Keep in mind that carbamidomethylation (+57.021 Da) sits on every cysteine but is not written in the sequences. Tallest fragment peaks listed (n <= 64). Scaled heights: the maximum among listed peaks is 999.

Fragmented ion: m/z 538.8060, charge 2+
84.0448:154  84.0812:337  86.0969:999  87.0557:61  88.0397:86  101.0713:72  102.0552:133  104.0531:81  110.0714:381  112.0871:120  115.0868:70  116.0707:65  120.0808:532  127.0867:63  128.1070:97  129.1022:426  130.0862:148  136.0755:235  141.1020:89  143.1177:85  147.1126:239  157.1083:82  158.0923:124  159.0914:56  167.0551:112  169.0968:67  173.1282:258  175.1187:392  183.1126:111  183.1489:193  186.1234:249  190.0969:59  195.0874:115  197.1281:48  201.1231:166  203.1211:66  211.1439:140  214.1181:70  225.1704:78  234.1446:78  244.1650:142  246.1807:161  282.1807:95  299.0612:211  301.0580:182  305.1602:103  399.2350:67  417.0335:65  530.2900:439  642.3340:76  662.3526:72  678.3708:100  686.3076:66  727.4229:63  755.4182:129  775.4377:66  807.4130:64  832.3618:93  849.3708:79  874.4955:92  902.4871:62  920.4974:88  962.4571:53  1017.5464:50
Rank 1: RLEWGLFR
P(correct): 99%
PTMs: none | Elemental formula: C51H77N15O11 | Backbone bonds with an ion: 6 of 7 | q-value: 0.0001 | Protein: N-carbamoyl-D-amino acid hydrolase (aguB, C7GAK0) | Observed mass: 1075.597 Da | Residues the ladder does not order: W4-G5
Ions assigned: imm(E-H2O) at 84.0448, imm(L/I) at 86.0969, imm(E) at 102.0552, imm(R-NH3) at 112.0871, imm(F) at 120.0808, y(1)-H2O+ at 157.1083, y(1)-NH3+ at 158.0923, imm(W) at 159.0914, y(1)+ at 175.1187, y(2)-NH3+ at 305.1602, b(3)+ at 399.2350, parent-NH3++ at 530.2900, b(5)+ at 642.3340, y(5)+ at 678.3708, a(6)+ at 727.4229, b(6)+ at 755.4182, y(6)+ at 807.4130, a(7)+ at 874.4955, b(7)+ at 902.4871, y(7)+ at 920.4974

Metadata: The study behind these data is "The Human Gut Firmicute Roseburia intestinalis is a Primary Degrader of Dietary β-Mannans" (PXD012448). The sample derives from Roseburia intestinalis L1-82. The sample: strain: L1-82; genome: PRJNA30005; medium: YCFA with 0.5% glucose; time: mid-exponential phase. Protein cleavage by trypsin. Fragmentation: HCD; instrument: Q Exactive.